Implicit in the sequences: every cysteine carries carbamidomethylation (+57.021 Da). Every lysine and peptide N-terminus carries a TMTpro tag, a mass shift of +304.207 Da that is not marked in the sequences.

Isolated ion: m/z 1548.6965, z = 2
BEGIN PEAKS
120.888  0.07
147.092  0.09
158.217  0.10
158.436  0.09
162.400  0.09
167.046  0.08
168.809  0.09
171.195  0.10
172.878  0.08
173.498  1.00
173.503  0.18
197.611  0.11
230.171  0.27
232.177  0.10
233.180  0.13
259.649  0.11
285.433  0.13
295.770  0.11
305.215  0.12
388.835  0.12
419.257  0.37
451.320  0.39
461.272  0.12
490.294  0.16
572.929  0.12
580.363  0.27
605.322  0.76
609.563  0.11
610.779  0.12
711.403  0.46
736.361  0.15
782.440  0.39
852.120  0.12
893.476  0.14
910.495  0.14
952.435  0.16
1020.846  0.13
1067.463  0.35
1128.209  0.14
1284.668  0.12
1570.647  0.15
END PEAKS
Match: NADMSEDMQQDAVDCATQAMEK, confident, 99%
Mods: only the fixed ones
Chemical formula: C111[13C]14H204N30[15N]4O48S4
Matched intensity: 48%
Bonds covered: 11 of 21
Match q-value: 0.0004
Protein match: Dynein light chain 2, cytoplasmic (Dynll2, Q78P75)
Location: 10-31
Precursor neutral mass: 3095.378 Da
Peaks accounted for:
* 305.215 = intact tag
* 419.257 = b1
* 451.320 = y1
* 490.294 = b2
* 580.363 = y2
* 605.322 = b3
* 711.403 = y3
* 736.361 = b4
* 782.440 = y4
* 893.476 = y5-NH3
* 910.495 = y5
* 952.435 = b6
* 1067.463 = b7

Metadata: Organism(s): Rattus norvegicus. Sample conditions: material: whole brain. The protein sample was treated with trypsin for digestion. Spectra were acquired by HCD fragmentation; the instrument was Orbitrap Fusion.